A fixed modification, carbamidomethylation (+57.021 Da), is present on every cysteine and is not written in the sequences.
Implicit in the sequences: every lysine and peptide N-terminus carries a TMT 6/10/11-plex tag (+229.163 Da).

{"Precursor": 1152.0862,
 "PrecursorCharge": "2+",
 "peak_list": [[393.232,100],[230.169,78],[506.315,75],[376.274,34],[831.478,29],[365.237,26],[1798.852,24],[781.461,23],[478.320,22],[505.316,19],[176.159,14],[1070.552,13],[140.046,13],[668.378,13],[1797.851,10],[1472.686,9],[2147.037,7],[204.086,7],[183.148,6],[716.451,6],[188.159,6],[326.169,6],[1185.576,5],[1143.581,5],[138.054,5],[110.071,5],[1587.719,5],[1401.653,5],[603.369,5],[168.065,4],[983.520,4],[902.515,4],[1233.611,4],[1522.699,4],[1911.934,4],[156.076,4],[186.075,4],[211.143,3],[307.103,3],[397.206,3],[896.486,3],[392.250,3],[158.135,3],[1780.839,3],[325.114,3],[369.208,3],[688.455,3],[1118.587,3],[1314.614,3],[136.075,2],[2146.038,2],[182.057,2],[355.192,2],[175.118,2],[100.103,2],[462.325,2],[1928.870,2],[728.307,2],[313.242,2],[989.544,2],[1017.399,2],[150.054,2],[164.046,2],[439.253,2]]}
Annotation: [(136.075, "imm(Y)"), (183.148, "int(LP-CO)"), (211.143, "int(LP)"), (230.169, "cleaved tag"), (326.169, "int(PID)"), (365.237, "a1"), (376.274, "y1"), (393.232, "b1"), (397.206, "int(PIDA)"), (439.253, "int(LPID)"), (478.320, "a2"), (505.316, "y2"), (506.315, "b2"), (603.369, "b3"), (668.378, "y3"), (688.455, "a4"), (716.451, "b4"), (781.461, "y4"), (831.478, "b5"), (896.486, "y5"), (902.515, "b6"), (983.520, "y6"), (989.544, "b7"), (1070.552, "y7"), (1118.587, "b8"), (1185.576, "y8"), (1233.611, "b9"), (1314.614, "y9"), (1401.653, "y10"), (1472.686, "y11"), (1522.699, "b12"), (1587.719, "y12"), (1780.839, "b14-H2O"), (1797.851, "y14"), (1798.852, "b14")]
Putative IDs:
* YLPIDASEDSSDLYEK (confidence 0.99)
Mods: only the fixed ones
Explained intensity: 83%
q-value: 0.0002
Source protein: Uncharacterized protein (NEMVEDRAFT_v1g167354, A7S7E1)
Location: 144-159
Protein's organism: Nematostella vectensis
Precursor neutral mass: 2302.158 Da
Order not fixed by the main ion series: none

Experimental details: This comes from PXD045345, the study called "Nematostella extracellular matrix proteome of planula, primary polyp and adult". organism=Nematostella vectensis. Recorded for this sample: material: decellularized mesoglea (extracellular matrix). The proteins were cleaved with trypsin. The instrument used was Q Exactive.